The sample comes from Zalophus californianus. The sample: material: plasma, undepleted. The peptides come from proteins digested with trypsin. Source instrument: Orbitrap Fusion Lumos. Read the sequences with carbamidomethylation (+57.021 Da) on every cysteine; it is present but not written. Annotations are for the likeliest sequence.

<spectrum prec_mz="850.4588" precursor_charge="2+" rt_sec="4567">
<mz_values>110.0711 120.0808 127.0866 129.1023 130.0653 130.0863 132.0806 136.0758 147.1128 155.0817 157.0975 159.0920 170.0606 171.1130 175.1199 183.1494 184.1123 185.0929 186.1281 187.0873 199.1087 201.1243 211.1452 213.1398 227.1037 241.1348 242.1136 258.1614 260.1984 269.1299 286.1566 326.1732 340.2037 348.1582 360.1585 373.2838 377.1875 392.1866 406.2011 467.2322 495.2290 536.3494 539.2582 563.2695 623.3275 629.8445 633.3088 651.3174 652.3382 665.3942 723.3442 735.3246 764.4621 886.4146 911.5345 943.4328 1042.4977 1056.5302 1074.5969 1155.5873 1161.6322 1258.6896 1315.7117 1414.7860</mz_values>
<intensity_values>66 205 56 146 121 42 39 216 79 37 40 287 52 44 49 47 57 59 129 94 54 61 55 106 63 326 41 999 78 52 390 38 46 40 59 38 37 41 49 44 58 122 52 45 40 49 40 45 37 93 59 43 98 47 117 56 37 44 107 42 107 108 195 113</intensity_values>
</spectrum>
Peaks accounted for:
y1	147.1128
y2	260.1984
y3	373.2838
y4	536.3494
y5	665.3942
y6	764.4621
y7	911.5345
y8	1074.5969
y9	1161.6322
y10	1258.6896
y10 2+	629.8445
y11	1315.7117
y12	1414.7860
b2	286.1566
y1-H2O	129.1023
y1-NH3	130.0863
a2	258.1614
int. GP-CO	127.0866
int. GP	155.0817
int. VG	157.0975
int. PS	185.0929
int. GPS	242.1136
int. PSY	348.1582
int. VEY	392.1866
int. EYL	406.2011
int. PSYF	495.2290
int. YFVE	539.2582
int. PSYFVE	723.3442
Imm-F	120.0808
Imm-Y	136.0758
Imm-W	159.0920
Suggested sequence: WVVGPSYFVEYLIK
How sure: 99%
Other candidates: none found
Modifications: none | Chemical formula: C86H122N16O20 | Matched intensity: 66% | Backbone bonds with an ion: 12 of 13 | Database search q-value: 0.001 | From protein: Fetuin-B (FETUB, A0A6J2CI66) | Protein's organism: Zalophus californianus | Neutral mass: 1698.903 Da | Residues whose order the peaks leave open: W1-V2